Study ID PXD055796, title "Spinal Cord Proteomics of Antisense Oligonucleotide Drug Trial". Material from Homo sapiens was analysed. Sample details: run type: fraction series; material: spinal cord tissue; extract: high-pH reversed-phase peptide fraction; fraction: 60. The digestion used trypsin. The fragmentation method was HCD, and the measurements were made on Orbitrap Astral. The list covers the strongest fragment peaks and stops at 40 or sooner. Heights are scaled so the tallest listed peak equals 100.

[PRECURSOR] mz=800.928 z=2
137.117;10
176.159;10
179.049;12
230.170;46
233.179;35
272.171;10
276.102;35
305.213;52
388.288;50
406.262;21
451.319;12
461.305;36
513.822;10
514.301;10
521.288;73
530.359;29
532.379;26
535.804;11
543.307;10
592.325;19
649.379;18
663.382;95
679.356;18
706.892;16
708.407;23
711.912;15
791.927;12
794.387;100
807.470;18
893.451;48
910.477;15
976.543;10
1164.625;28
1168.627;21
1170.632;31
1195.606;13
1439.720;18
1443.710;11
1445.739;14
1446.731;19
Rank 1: (tmtpro)-TDASDVK(tmtpro)PC(cam) (prob. 0.99)
Modified residues: a TMTpro tag on the N-terminus, a TMTpro tag on K7 and carbamidomethylation on C9 | Share of listed intensity explained: 57% | Bond coverage: 8 of 8 | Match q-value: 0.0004 | Protein match: Beta-2-glycoprotein 1 (APOH, P02749) | Location: 337-345 | Taxon: Homo sapiens | Residues whose order the peaks leave open: none
Explained peaks: y1 at 179.049; y2 at 276.102; tag ion at 305.213; b1 at 406.262; b2 at 521.288; int K(tmtpro)P at 530.359; int VK(tmtpro) at 532.379; b3 at 592.325; b7++ at 663.382; b4 at 679.356; y3 at 708.407; b8++ at 711.912; precursor-H2O++ at 791.927; b5 at 794.387; y4 at 807.470; b6 at 893.451; y8 at 1195.606